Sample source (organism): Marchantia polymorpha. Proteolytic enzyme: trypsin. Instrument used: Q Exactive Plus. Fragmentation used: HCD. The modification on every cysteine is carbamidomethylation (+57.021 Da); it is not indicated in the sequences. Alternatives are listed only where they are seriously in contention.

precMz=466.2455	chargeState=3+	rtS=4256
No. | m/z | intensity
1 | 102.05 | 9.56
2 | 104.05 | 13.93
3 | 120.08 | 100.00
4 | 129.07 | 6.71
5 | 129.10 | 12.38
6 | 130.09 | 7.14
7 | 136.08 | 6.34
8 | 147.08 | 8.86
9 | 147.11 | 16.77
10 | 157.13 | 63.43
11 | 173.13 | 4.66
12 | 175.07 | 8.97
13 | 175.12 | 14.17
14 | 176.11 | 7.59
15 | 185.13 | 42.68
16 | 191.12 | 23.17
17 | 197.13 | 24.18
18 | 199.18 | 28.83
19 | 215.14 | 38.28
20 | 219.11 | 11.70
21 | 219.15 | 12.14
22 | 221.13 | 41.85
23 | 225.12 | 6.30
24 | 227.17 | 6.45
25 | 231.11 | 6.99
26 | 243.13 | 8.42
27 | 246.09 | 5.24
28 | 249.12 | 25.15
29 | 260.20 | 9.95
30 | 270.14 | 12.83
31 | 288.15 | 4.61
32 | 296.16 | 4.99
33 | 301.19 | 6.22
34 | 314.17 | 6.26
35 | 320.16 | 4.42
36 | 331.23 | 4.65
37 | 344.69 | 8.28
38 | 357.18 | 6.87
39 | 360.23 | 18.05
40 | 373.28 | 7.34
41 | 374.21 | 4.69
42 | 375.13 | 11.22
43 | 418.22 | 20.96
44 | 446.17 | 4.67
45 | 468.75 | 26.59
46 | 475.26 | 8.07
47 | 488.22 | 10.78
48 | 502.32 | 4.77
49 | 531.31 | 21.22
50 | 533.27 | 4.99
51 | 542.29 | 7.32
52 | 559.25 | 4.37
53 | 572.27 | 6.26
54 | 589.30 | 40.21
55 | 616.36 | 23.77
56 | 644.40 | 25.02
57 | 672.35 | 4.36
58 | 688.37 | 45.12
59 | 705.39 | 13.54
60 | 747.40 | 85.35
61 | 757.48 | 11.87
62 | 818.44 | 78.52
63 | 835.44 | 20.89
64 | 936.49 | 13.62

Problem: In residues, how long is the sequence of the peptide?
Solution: The peptide is 12 residues long.

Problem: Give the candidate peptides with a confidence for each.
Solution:
1) ELAFTFVNDGKR, probability 99%

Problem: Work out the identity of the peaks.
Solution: 175.12 (y1), 360.23 (y3), 475.26 (y4), 589.30 (y5), 688.37 (y6), 344.69 (y6++), 835.44 (y7), 418.22 (y7++), 936.49 (y8), 468.75 (y8++), 542.29 (y9++), 243.13 (b2), 314.17 (b3), 572.27 (y5-NH3), 533.27 (y9-H2O++), 225.12 (b2-H2O), 296.16 (b3-H2O), 102.05 (a1), 215.14 (a2), 320.16 (internal AFT), 120.08 (immonium F)

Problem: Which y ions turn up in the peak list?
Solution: y1, y3, y4, y5, y6, y7, y8 and y9.